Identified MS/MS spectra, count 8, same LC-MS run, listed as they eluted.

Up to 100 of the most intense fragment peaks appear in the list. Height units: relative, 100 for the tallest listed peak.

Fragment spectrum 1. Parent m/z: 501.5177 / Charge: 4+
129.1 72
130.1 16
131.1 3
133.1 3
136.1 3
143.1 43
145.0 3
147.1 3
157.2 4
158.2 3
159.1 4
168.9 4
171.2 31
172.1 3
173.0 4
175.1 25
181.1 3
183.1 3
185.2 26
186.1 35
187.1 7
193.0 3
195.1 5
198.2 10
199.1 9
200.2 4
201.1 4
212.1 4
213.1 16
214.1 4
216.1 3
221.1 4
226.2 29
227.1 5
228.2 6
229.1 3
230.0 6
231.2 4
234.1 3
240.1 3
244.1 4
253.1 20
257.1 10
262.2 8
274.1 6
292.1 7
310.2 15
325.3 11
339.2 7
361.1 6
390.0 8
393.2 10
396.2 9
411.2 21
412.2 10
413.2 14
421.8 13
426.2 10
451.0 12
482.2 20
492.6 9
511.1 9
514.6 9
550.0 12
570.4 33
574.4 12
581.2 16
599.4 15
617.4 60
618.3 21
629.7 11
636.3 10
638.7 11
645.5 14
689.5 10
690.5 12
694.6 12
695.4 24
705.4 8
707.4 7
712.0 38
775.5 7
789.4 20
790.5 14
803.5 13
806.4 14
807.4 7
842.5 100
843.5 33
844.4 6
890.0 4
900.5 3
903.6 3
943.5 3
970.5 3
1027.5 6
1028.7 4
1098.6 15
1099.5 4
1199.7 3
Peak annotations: 175.1: y1 +R | 617.4: y5 | 842.5: y7 +PQ | 421.8: y7^2 | 970.5: y8 +K | 1027.5: y9 +G | 514.6: y9^2 | 1098.6: y10 +A | 550.0: y10^2 | 712.0: y13^2 +PQV | 171.2: b2 +VA | 806.4: b8 | 157.2: y1-H2O | 789.4: b8-NH3 | 143.1: a2 | 244.1: a3 | 581.2: b12^2 or b6 | 599.4: y11^2 or y5-H2O | 618.3: y5+i | 807.4: b8+i | 843.5: y7+i | 1028.7: y9+i | 1099.5: y10+i
First choice: VATGHDPQVAGKPQPTLMR, 99%
Precursor mass error: -0.1 ppm; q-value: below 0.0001; Measured neutral mass: 2002.042 Da

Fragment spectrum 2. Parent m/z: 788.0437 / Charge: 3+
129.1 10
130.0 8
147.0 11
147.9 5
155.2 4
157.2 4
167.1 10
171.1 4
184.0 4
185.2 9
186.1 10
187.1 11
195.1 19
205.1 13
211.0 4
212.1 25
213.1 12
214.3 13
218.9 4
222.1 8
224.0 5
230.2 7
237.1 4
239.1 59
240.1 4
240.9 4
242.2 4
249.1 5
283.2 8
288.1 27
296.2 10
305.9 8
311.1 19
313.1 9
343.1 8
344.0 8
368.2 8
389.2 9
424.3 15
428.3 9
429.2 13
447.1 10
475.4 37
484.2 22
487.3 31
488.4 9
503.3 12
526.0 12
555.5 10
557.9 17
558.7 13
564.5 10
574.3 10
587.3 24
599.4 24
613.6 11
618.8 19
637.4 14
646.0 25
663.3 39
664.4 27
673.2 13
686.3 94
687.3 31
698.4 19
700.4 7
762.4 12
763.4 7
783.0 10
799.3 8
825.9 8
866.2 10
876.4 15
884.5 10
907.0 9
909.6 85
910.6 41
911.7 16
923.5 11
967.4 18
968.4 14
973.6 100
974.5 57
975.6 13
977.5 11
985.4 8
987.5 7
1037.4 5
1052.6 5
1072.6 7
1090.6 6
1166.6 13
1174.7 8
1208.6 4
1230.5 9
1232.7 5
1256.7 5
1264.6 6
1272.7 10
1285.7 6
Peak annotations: 147.0: y1 +K | 663.3: y6 | 762.4: y7 +V | 876.4: y8 +N | 973.6: y9 +P | 487.3: y9^2 | 1072.6: y10 +V | 587.3: y11^2 +T | 1230.5: y12 +G | 239.1: b2 +TH | 296.2: b3 +G | 424.3: b4 +Q | 686.3: b6 +FD | 884.5: b8 +PT | 985.4: b9 +T | 646.0: b12^2 +M[Oxidation]GT | 129.1: y1-H2O | 967.4: b9-H2O | 211.0: a2 | 687.3: b6+i | 763.4: y7+i | 974.5: y9+i
First choice: THGQFDPTTM[Oxidation]GTVPNVGLM[Oxidation]AQK, 99%
Precursor mass error: -0.0 ppm; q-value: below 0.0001; Measured neutral mass: 2361.109 Da

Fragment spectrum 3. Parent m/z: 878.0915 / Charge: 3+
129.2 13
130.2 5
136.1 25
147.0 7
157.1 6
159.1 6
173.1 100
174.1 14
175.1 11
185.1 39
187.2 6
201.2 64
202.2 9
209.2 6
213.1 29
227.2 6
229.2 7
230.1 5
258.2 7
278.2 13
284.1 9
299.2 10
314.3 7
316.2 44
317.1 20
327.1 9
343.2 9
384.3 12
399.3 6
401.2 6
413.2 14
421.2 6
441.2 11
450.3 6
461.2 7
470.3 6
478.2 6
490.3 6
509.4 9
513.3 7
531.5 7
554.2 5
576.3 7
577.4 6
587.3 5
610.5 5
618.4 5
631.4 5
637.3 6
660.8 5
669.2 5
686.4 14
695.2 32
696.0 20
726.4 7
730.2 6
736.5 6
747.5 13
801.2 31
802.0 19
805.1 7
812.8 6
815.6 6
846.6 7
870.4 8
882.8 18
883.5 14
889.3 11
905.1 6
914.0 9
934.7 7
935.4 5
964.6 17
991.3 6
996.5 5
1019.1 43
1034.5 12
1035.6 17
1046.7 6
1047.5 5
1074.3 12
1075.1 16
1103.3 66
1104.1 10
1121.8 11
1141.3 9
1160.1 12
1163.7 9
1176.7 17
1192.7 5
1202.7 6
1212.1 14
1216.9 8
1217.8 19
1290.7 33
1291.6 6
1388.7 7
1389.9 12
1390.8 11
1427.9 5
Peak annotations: 147.0: y1 +K | 618.4: y5 | 846.6: y7 +EV | 1034.5: y9 +TS | 1388.7: y12 +PEK | 695.2: y12^2 | 801.2: y14^2 +PD | 882.8: y15^2 +Y | 1074.3: y18^2 +GYY | 1216.9: y21^2 +DIG | 201.2: b2 +TV | 316.2: b3 +D | 129.2: y1-H2O | 470.3: y4-NH3 | 173.1: a2 | 136.1: immonium Y
First choice: TVDIGGYYYPDPEKTSEVMRPSK, 98%
Precursor mass error: +0.0 ppm; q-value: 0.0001; Measured neutral mass: 2631.253 Da

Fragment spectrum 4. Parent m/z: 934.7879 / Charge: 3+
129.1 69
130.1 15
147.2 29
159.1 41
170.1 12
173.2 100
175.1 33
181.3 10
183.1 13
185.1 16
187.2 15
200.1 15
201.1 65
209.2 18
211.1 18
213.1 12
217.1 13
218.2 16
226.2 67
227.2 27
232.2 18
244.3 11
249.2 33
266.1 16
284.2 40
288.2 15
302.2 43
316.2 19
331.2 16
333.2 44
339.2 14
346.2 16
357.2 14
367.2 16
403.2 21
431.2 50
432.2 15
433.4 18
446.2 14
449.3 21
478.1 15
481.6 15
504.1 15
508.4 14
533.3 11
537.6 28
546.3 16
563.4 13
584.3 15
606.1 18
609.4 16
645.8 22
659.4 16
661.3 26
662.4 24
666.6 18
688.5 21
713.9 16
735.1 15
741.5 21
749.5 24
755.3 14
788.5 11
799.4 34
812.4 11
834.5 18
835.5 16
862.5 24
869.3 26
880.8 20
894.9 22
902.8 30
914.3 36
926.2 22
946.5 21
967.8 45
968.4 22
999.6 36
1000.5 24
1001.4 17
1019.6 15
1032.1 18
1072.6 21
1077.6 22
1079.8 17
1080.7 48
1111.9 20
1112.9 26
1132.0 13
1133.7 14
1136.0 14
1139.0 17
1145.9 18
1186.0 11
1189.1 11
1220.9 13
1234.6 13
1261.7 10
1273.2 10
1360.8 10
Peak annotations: 147.2: y1 +K | 333.2: y2 +W | 446.2: y3 +L | 533.3: y4 +S | 661.3: y5 +Q | 869.3: y7 +AH | 735.1: y13^2 | 999.6: y18^2 | 1111.9: y20^2 +PK | 201.1: b2 +TV | 302.2: b3 +T | 449.3: b4 +F | 508.4: b9^2 | 967.8: b18^2 | 129.1: y1-H2O | 316.2: y2-NH3 | 183.1: b2-H2O | 284.2: b3-H2O | 431.2: b4-H2O | 173.2: a2 | 159.1: immonium W | 432.2: b4-H2O+i
First choice: TVTFMPKPLFGDNGSGM[Oxidation]HAHQSLWK, 99%
Precursor mass error: +0.0 ppm; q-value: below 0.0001; Measured neutral mass: 2801.342 Da

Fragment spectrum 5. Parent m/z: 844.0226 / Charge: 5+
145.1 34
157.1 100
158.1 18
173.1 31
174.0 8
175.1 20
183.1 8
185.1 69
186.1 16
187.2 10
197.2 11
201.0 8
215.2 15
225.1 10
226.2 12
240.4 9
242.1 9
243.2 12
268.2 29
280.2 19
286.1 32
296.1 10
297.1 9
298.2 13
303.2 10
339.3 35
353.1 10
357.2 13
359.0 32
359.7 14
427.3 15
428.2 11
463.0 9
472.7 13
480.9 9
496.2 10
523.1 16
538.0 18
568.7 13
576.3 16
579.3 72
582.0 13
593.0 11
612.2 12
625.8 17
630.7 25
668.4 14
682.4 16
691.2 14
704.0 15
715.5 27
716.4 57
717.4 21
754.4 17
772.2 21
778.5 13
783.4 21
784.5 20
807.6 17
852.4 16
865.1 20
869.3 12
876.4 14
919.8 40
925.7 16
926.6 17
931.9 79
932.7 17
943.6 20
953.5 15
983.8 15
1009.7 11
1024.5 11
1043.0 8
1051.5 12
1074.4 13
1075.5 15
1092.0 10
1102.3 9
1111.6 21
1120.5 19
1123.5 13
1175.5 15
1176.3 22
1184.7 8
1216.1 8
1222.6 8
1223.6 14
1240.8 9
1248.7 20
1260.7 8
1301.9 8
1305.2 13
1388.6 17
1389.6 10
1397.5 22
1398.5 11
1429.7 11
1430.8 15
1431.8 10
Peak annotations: 175.1: y1 +R | 579.3: y5 | 716.4: y6 +H | 943.6: y8 +NL | 1074.4: y9 +M | 1429.7: y13 | 715.5: y13^2 | 919.8: y17^2 | 931.9: y26^3 | 185.1: b2 +AL | 286.1: b3 +T | 357.2: b4 +A | 1024.5: b10 | 1075.5: b21^2 | 268.2: b3-H2O | 157.1: a2 or y1-H2O | 359.0: y6^2 or y3 | 717.4: y6+i
First choice: ALTAVSDQTHITSVPSIEQGNNDSHAIGLGQMNLHGYLAR, 90%
Precursor mass error: -0.0 ppm; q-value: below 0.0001; Measured neutral mass: 4215.077 Da

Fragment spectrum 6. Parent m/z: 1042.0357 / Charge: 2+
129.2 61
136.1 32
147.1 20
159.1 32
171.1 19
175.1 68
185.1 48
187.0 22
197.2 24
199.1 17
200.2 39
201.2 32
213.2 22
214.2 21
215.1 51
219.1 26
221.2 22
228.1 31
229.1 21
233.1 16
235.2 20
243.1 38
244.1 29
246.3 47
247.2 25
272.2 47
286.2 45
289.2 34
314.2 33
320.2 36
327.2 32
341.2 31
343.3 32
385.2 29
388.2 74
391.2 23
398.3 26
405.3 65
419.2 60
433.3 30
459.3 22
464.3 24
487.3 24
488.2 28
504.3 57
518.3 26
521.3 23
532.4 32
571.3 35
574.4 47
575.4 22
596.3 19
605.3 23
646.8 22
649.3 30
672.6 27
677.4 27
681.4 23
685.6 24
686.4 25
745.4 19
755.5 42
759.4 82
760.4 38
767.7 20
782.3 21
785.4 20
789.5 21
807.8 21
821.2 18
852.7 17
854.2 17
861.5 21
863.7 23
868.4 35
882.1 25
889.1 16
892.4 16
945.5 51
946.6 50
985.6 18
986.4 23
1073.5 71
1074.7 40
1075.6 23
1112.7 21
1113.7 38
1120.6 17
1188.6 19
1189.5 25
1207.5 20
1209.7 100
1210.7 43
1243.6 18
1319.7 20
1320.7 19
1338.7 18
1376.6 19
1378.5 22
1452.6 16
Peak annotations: 175.1: y1 +R | 755.5: y7 | 868.4: y8 +L | 1112.7: y10 +MI | 1209.7: y11 +P | 605.3: y11^2 | 1338.7: y12 +E | 1452.6: y13 +N | 985.6: y18^2 | 171.1: b2 +IG | 286.2: b3 +D | 433.3: b4 +F | 532.4: b5 +V | 745.4: b7 +VN | 681.4: y6-NH3 | 1210.7: y11+i
First choice: IGDFVVNEPMILGHELSGR, 99%
Precursor mass error: +0.0 ppm; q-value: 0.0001; Measured neutral mass: 2082.057 Da

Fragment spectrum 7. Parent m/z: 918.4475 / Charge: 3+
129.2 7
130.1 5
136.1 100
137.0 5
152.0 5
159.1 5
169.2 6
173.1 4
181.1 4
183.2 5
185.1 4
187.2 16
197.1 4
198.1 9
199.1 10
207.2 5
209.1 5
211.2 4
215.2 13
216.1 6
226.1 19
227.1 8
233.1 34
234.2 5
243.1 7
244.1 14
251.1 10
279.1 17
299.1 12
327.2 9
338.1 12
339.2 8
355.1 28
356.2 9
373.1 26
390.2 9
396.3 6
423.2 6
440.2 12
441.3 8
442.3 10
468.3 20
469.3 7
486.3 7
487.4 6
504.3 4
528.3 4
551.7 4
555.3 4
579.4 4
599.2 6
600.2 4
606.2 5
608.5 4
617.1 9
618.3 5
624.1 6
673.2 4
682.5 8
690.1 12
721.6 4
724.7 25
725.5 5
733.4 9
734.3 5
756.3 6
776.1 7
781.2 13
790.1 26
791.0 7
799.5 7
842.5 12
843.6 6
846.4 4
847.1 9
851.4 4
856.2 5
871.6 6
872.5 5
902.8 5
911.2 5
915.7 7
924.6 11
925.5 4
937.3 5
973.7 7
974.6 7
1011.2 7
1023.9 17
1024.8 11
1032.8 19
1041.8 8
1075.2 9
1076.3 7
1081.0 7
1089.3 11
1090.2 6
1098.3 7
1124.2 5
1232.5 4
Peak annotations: 233.1: y2 +DV | 396.3: y3 +Y | 244.1: b2 +EN | 373.1: b3 +E | 486.3: b4 +I | 924.6: b15^2 | 1041.8: b17^2 +FS | 215.2: y2-H2O | 226.1: b2-H2O | 355.1: b3-H2O | 468.3: b4-H2O | 599.2: b5-H2O | 1089.3: b18-H2O^2 | 617.1: b5 or b15^3 | 136.1: immonium Y | 356.2: b3-H2O+i
First choice: ENEIMPIQIRPHPYEFSLYYDV, 90%
Precursor mass error: -0.0 ppm; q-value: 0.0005; Measured neutral mass: 2752.321 Da

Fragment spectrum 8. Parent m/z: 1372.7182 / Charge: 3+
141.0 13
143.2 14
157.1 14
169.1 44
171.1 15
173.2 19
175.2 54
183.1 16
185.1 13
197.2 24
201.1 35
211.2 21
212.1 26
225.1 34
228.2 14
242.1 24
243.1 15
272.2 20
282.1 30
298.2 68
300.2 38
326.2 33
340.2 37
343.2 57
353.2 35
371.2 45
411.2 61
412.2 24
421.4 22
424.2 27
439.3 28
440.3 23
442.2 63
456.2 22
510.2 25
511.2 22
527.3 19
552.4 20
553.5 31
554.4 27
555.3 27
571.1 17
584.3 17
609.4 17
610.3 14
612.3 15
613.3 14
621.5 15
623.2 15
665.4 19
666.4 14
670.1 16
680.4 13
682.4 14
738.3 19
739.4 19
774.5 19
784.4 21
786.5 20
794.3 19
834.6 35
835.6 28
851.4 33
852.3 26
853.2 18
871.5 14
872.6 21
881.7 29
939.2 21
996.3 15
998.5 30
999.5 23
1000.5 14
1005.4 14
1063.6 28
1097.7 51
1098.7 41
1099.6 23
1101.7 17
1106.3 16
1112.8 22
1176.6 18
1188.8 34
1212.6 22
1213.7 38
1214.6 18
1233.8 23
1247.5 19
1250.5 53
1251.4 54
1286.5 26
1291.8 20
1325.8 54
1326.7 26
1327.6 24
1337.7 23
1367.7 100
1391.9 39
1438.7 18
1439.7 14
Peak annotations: 175.2: y1 +R | 609.4: y5 | 680.4: y6 +A | 794.3: y7 +N | 851.4: y8 +G | 998.5: y9 +F | 1097.7: y10 +V | 1212.6: y11 +D | 1325.8: y12 +L | 1438.7: y13 +I | 1101.7: y20^2 | 1250.5: y23^2 +PAE | 201.1: b2 +EA | 300.2: b3 +V | 371.2: b4 +A | 442.2: b5 +A | 612.3: b7 +LG | 784.4: b9 +GD | 157.1: y1-H2O | 183.1: b2-H2O | 282.1: b3-H2O | 353.2: b4-H2O | 424.2: b5-H2O | 173.2: a2 | 272.2: a3 | 527.3: a6 | 584.3: a7 | 999.5: y9+i | 1098.7: y10+i | 1326.7: y12+i | 1439.7: y13+i
First choice: EAVAALGGDPNKVNPLAPAELVIDHSVILDVFGNASAFER, 99%
Precursor mass error: +0.0 ppm; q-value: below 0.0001; Measured neutral mass: 4115.133 Da

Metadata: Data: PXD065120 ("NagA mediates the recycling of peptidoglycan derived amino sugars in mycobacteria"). The sample was sourced from Mycolicibacterium smegmatis. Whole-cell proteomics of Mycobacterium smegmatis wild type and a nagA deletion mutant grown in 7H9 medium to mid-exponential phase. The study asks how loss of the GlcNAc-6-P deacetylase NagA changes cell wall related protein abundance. Protease for the digest: trypsin. Spectrometer: Orbitrap Fusion. Fragment masses are of low resolution, good to about 0.5 m/z.